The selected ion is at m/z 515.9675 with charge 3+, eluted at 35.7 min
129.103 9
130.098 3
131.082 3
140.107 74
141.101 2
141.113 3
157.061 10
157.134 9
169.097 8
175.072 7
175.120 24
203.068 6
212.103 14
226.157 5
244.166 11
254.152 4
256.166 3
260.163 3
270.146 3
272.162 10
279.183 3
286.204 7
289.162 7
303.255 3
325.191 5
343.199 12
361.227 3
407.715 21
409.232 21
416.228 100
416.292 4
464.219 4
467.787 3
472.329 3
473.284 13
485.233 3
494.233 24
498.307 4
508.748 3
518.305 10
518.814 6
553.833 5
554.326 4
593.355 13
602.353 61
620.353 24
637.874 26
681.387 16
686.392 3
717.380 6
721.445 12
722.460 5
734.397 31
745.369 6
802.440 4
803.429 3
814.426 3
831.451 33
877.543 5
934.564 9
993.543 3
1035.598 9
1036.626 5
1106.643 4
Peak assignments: y1+ = 175.120, y3+ = 409.232, y4+ = 593.355, y5+ = 721.445, y5++ = 361.227, y7+ = 877.543, y8+ = 934.564, y8++ = 467.787, y9+ = 1035.598, y9++ = 518.305, y10+ = 1106.643, y10++ = 553.833, y11++ = 602.353, y12++ = 637.874, y13++ = 681.387, b2+ = 272.162, b3+ = 343.199, b13++ = 686.392, b2-H2O+ = 254.152, b3-H2O+ = 325.191, a1+ = 157.134, a2+ = 244.166, int(PAT) = 270.146
Top candidate: K[Propionyl]SAPATGGVKK[Propionyl]PHR 0.85; or something unlisted 0.15
Mods: propionylation on K1 and propionylation on K11
Molecular formula: C68H116N22O19
Theoretical neutral mass: 1544.8787 Da
Explained intensity: 37%
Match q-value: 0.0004
Observed mass: 1544.881 Da
Order not shown by the fragments: G8-V9, P12-H13

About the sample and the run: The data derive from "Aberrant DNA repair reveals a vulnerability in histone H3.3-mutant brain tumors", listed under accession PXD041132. Taxon: Homo sapiens. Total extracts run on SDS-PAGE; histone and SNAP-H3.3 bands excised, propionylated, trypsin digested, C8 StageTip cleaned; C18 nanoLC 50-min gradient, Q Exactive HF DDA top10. Experimental condition: strain: U2OS; material: cells (histone gel bands from total extract). The protein sample was treated with trypsin for digestion. The fragmentation method was HCD, and the measurements were made on Q Exactive HF.